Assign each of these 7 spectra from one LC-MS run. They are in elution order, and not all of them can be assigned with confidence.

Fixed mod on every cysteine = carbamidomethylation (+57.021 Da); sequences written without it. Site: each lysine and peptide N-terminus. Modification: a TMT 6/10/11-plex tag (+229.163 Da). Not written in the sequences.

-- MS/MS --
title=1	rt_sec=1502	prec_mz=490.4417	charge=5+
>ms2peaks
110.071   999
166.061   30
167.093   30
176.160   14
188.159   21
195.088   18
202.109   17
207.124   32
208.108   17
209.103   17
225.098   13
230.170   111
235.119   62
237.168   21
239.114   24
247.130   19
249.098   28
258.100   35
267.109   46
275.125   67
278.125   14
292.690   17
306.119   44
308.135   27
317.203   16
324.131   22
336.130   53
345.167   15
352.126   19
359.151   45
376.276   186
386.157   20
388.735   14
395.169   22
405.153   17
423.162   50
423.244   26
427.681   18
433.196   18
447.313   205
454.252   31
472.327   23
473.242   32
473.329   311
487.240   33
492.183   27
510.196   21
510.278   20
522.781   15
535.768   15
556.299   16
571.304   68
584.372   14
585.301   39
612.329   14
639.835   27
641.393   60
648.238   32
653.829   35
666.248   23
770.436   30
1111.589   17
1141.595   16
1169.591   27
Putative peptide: SSSRPCS(ph)PVHHHEGHAK, moderate or SSS(ph)RPCSPVHHHEGHAK, very low or SS(ph)SRPCSPVHHHEGHAK, very low
The doubt is over which residue is modified.
Fragment ions for the first candidate: 110.071: Imm-H; 167.093: internal-GH-CO; 195.088: internal-GH; 209.103: internal-HA; 230.170: cleaved tag; 239.114: internal-HE-CO; 247.130: internal-HH-CO; 249.098: internal-HE-H2O; 267.109: internal-HE; 275.125: internal-HH; 292.690: y3++; 306.119: internal-HEG-H2O; 317.203: b1; 324.131: internal-HEG; 376.276: y1; 395.169: internal-EGHA; 447.313: y2; 454.252: y6++; 487.240: b7-H3PO4++; 522.781: y7++; 535.768: b8-H3PO4++; 584.372: y3; 585.301: b9-H3PO4++; 641.393: y4; 653.829: b10-H3PO4++; 770.436: y5; 1169.591: b9-H3PO4

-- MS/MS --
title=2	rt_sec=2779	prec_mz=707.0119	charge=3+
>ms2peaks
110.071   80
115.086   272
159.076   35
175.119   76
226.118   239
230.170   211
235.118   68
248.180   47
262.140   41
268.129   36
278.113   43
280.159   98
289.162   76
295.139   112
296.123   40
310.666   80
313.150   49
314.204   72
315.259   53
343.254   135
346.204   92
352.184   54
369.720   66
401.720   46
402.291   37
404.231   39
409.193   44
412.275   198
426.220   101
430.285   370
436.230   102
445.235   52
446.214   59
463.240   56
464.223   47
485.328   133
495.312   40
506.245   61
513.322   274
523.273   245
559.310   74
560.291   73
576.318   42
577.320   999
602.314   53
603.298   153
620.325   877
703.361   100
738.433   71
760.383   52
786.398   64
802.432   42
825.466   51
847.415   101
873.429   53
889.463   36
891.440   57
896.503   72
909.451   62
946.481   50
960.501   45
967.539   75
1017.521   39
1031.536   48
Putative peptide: LSM(ox)PQSAAVSTT(ph)PPHNR, very high
Monoisotopic mass: 2118.0132 Da | Matched intensity: 74% | Backbone bonds with an ion: 12 of 16
Fragment ions: 110.071: Imm-H; 159.076: internal-SA; 175.119: y1; 226.118: internal-PQ; 230.170: cleaved tag; 235.118: internal-PH; 262.140: y4++; 289.162: y2; 295.139: internal-PQS-H2O; 310.666: y5++; 313.150: internal-PQS; 315.259: a1; 343.254: b1; 352.184: y6-H3PO4++; 402.291: a2; 409.193: y3-NH3; 412.275: b2-H2O; 426.220: y3; 430.285: b2; 446.214: internal-PPHN; 506.245: y4-NH3; 513.322: b3-CH4SO; 523.273: y4; 559.310: b3-H2O; 577.320: b3; 603.298: y5-NH3; 620.325: y5; 703.361: y6-H3PO4; 738.433: b5-CH4SO; 802.432: b5; 825.466: b6-CH4SO; 889.463: b6; 891.440: y8-H3PO4; 896.503: b7-CH4SO; 960.501: b7; 967.539: b8-CH4SO; 1031.536: b8

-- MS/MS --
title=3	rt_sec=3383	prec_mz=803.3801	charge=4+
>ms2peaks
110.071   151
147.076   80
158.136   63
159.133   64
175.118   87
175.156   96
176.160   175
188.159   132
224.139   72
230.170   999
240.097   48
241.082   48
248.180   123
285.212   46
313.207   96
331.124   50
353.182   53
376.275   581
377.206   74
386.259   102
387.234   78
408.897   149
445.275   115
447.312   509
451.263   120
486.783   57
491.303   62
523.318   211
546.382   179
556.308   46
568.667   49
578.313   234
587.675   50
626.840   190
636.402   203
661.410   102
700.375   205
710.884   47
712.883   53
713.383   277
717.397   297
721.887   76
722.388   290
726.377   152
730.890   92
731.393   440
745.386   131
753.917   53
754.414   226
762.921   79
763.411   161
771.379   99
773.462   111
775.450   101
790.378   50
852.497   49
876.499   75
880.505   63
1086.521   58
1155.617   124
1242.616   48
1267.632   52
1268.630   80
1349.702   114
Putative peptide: GVHIHQAGGS(ph)PPASS(ph)TSSSSLTNDVAK, low or GVHIHQAGGS(ph)PPAS(ph)STSSSSLTNDVAK, very low or GVHIHQAGGS(ph)PPASSTS(ph)SSSLTNDVAK, very low
The doubt is over which residue is modified.
Fragment ions for the first candidate: 110.071: Imm-H; 230.170: cleaved tag; 331.124: internal-TND; 353.182: internal-PPAS; 376.275: y1; 386.259: b2; 387.234: b5++; 447.312: y2; 451.263: b6++; 486.783: b7++; 523.318: b3; 546.382: y3; 578.313: b10-H3PO4++; 626.840: b11-H3PO4++; 636.402: b4; 661.410: y4; 710.884: b13-H3PO4++; 773.462: b5; 775.450: y5; 876.499: y6; 1155.617: b10-H3PO4

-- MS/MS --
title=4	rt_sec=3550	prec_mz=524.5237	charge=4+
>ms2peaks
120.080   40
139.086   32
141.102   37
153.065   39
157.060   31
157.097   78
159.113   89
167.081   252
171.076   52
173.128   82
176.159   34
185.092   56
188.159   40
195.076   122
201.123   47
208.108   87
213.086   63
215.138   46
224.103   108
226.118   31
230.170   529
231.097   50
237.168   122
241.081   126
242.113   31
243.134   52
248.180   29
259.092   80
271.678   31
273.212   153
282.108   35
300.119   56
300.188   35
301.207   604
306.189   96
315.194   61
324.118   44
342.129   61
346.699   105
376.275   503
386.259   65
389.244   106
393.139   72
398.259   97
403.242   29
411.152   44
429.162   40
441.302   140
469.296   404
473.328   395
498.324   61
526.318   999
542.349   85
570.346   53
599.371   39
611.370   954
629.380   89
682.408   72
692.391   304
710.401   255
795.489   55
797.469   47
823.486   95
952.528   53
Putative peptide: APAGPSLEETSVSS(ph)PK, high
Monoisotopic mass: 2094.0652 Da | Matched intensity: 71% | Backbone bonds with an ion: 9 of 15
Fragment ions: 157.097: internal-PS-CO; 167.081: internal-PS-H2O; 173.128: internal-SL-CO; 185.092: internal-PS; 201.123: internal-SL; 213.086: internal-ET-H2O; 215.138: internal-LE-CO; 224.103: internal-GPS-H2O; 226.118: internal-PAG; 230.170: cleaved tag; 231.097: internal-ET; 237.168: y2++; 241.081: internal-EE-H2O; 242.113: internal-GPS; 243.134: internal-LE; 259.092: internal-EE; 271.678: y3-H3PO4++; 273.212: a1; 301.207: b1; 315.194: y4-H3PO4++; 376.275: y1; 398.259: b2; 441.302: a3; 469.296: b3; 473.328: y2; 498.324: a4; 526.318: b4; 542.349: y3-H3PO4; 629.380: y4-H3PO4; 682.408: a6; 692.391: b6-H2O; 710.401: b6; 795.489: a7; 823.486: b7; 952.528: b8

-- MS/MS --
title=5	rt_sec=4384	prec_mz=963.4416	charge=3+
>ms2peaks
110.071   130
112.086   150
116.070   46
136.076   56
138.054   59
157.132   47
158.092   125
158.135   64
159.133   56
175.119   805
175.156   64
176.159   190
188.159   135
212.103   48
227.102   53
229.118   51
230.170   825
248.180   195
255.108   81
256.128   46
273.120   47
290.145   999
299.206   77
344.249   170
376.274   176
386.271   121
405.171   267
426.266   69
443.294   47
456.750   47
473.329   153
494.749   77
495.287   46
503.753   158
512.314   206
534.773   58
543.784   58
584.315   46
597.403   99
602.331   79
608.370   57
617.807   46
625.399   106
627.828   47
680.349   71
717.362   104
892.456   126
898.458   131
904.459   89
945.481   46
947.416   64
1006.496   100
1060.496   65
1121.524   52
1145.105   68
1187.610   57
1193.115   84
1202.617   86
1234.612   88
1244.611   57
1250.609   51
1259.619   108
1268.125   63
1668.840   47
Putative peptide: RGS(ph)IS(ph)SMSSVSSVLDEKDDDR, very low or RGS(ph)ISS(ph)MSSVSSVLDEKDDDR, very low or RGS(ph)ISSMSSVS(ph)SVLDEKDDDR, very low or RGS(ph)ISSMSSVSS(ph)VLDEKDDDR, very low
The doubt is over which residue is modified.
Fragment ions for the first candidate: 112.086: Imm-R-NH3; 158.092: y1-NH3; 175.119: y1; 229.118: internal-LD; 230.170: cleaved tag; 273.120: y2-NH3; 290.145: y2; 386.271: b1; 405.171: y3; 426.266: b2-NH3; 443.294: b2; 494.749: y6-H2O++; 503.753: y6++; 512.314: b3-H3PO4; 602.331: internal-DEK; 617.807: y8++; 625.399: b4-H3PO4; 717.362: internal-DEKD; 1006.496: y6; 1121.524: y7; 1234.612: y8

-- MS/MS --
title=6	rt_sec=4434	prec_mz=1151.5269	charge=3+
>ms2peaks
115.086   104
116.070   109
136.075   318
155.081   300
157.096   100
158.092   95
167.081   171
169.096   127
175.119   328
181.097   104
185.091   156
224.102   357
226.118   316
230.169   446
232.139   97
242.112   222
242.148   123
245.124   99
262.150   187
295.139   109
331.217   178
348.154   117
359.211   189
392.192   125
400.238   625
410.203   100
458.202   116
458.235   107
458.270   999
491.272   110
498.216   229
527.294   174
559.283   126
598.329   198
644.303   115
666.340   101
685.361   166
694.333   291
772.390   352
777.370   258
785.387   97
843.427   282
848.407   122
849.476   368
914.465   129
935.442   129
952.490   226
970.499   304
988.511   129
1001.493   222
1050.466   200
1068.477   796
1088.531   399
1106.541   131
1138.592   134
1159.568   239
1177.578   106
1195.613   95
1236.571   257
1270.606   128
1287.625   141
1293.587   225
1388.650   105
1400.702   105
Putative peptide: TS(ph)PVTASDPAGPSYAAATLQASSAASSAS(ph)PVSR, very high
Monoisotopic mass: 3451.5748 Da | Matched intensity: 80% | Backbone bonds with an ion: 9 of 32
Fragment ions: 136.075: Imm-Y; 155.081: internal-GP; 157.096: internal-PS-CO; 158.092: y1-NH3; 167.081: internal-PS-H2O; 169.096: internal-PA; 175.119: y1; 185.091: internal-PS; 224.102: internal-GPS-H2O; 226.118: internal-PAG; 230.169: cleaved tag; 242.112: internal-GPS; 242.148: internal-LQ; 245.124: y2-NH3; 262.150: y2; 331.217: b1; 348.154: internal-PSY; 400.238: b2-H3PO4; 410.203: internal-PAGPS; 458.270: y4; 498.216: b2; 527.294: y5-H3PO4; 598.329: y6-H3PO4; 666.340: a4; 685.361: y7-H3PO4; 694.333: b4; 772.390: y8-H3PO4; 777.370: b5-H2O; 843.427: y9-H3PO4; 848.407: b6-H2O; 914.465: y10-H3PO4; 935.442: b7-H2O; 970.499: b8-H3PO4; 1001.493: y11-H3PO4; 1050.466: b8-H2O; 1068.477: b8; 1088.531: y12-H3PO4; 1138.592: b10-H3PO4; 1159.568: y13-H3PO4; 1195.613: b11-H3PO4; 1236.571: b10; 1287.625: y14-H3PO4; 1293.587: b11; 1400.702: y15-H3PO4

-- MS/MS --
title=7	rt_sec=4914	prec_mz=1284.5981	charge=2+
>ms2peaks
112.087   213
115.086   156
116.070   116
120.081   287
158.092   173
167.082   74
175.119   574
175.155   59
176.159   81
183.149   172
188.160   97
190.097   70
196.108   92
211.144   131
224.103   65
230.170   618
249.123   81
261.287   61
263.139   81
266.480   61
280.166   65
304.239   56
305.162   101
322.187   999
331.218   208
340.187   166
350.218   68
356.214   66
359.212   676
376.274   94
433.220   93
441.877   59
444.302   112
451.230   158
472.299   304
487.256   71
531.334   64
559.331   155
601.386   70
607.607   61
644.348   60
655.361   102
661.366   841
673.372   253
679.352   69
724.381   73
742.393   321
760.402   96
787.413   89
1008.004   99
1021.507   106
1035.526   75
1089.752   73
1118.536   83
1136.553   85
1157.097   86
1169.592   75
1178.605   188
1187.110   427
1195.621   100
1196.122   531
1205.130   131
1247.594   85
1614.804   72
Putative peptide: ELSNS(ph)PLRENSFGS(ph)PLEFR, moderate or ELSNSPLRENS(ph)FGS(ph)PLEFR, very low
The doubt is over which residue is modified.
Fragment ions for the first candidate: 112.087: Imm-R-NH3; 120.081: Imm-F; 158.092: y1-NH3; 175.119: y1; 183.149: internal-PL-CO; 211.144: internal-PL; 230.170: cleaved tag; 305.162: y2-NH3; 322.187: y2; 331.218: a1; 340.187: internal-PLE; 359.212: b1; 433.220: y3-H2O; 444.302: a2; 451.230: y3; 472.299: b2; 487.256: internal-PLEF; 531.334: a3; 559.331: b3; 655.361: b4-H2O; 661.366: y5; 673.372: b4; 742.393: b5-H3PO4; 787.413: y7-H3PO4; 1021.507: y9-H3PO4

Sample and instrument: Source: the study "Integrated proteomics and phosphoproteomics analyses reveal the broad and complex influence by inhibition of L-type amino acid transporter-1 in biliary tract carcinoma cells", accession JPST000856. Sample source (organism): Homo sapiens. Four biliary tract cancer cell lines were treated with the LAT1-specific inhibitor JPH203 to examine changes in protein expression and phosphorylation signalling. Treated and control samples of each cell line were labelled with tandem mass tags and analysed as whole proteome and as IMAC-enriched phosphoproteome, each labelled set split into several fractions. The sample: strain: KKU-100; material: biliary tract cancer cells; extract: IMAC phosphopeptide enrichment. Peptides were generated by digestion with trypsin. Instrument for these spectra: Q Exactive.